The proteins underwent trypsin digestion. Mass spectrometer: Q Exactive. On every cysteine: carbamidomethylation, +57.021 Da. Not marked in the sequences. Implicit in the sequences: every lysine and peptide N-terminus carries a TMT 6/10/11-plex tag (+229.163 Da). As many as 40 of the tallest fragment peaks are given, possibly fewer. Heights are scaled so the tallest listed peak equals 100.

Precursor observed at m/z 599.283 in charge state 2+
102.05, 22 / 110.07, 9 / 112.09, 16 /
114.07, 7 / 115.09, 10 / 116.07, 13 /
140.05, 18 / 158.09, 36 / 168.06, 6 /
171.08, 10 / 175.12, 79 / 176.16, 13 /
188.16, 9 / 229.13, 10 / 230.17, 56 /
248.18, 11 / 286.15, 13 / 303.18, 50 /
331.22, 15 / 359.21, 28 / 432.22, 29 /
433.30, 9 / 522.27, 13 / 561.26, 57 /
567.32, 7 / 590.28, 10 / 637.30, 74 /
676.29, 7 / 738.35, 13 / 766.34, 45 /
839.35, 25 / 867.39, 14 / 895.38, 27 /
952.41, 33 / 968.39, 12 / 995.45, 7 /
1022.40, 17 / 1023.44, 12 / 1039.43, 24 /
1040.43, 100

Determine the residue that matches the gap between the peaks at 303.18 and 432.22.
They sit 129.04 apart, and that matches glutamate (E) (residue mass 129.04).

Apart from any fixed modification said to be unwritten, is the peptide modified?
Modifications to report: none.

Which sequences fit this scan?
- EYDEEGAR	0.99

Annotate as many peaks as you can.
mz,ion
102.05,imm E
112.09,imm R-NH3
158.09,y1-NH3
175.12,y1
229.13,y2-NH3
230.17,whole tag
286.15,y3-NH3
303.18,y3
331.22,a1
359.21,b1
432.22,y4
522.27,b2
561.26,y5
590.28,precursor-H2O 2+
637.30,b3
676.29,y6
738.35,a4
766.34,b4
839.35,y7
867.39,a5
895.38,b5
952.41,b6
995.45,a7
1023.44,b7

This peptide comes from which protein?
Beta-centractin (NEMVEDRAFT_v1g159077, A7RID7), residues 362 to 369.

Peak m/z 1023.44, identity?
The ion b7 gives the peak at m/z 1023.44; it corresponds to the first 7 residues (EYDEEGA), charge 1+.

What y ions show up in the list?
y1, y3, y4, y5, y6 and y7.